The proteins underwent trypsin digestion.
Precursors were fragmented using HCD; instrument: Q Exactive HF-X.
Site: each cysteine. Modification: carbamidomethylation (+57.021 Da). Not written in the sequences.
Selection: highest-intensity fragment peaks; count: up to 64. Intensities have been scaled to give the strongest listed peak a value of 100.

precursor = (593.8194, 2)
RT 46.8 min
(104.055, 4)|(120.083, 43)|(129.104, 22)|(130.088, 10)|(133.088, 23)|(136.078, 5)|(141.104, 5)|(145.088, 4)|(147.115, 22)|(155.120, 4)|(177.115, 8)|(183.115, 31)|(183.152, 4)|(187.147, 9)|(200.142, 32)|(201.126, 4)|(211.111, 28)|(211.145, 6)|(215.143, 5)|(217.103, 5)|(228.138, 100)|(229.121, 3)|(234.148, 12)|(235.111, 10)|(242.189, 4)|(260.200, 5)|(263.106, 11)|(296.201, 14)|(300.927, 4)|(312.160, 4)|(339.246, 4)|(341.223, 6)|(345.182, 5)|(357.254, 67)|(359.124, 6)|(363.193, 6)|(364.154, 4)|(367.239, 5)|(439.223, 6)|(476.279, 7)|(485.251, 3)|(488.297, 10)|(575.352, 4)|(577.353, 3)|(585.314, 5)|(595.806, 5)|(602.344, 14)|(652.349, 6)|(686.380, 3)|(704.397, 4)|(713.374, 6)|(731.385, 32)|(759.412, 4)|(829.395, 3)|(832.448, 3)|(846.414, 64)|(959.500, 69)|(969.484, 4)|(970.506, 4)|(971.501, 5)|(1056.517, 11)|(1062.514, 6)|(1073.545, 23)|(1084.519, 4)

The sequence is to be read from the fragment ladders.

The precursor at m/z 593.8194 with charge 2+ has a neutral mass of 1185.624 Da.

Beginning at water plus a proton (19.018), read the y ions from the C-terminus:
y1 147.115: +128.097 = K
y2 260.200: +113.085 = L/I
y3 357.254: +97.054 = P
y4 488.297: +131.043 = M
y5 602.344: +114.047 = N
y6 731.385: +129.041 = E
y7 846.414: +115.029 = D
y8 959.500: +113.086 = L/I
y9 1073.545: +114.045 = N
Whole peptide (MH+) minus the last y ion: 113.09 = L/I

b series from the N-terminal end, starting value H+ (1.007):
b2 228.138: +227.131 = a gap that may be A + R, or L/I + N, or Q + V (this step gives no order)
b3 341.223: +113.085 = L/I

The peptide in the match is LNLDENMPLK, at 1185.606 Da by calculation. The mass differences alone cannot distinguish L from I.

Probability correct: 0.99
Fragment annotation:
104.055,immonium M
129.104,y_1-H2O
130.088,y_1-NH3
147.115,y_1
183.152,PL-CO internal
200.142,a_2
201.126,LD-CO internal
211.111,b_2-NH3
211.145,PL internal
228.138,b_2
229.121,LD internal
242.189,y_2-H2O
260.200,y_2
339.246,y_3-H2O
341.223,b_3
357.254,y_3
359.124,DEN internal
439.223,b_4-NH3
488.297,y_4
585.314,y_5-NH3
602.344,y_5
713.374,y_6-H2O
731.385,y_6
829.395,y_7-NH3
846.414,y_7
959.500,y_8
1056.517,y_9-NH3
1073.545,y_9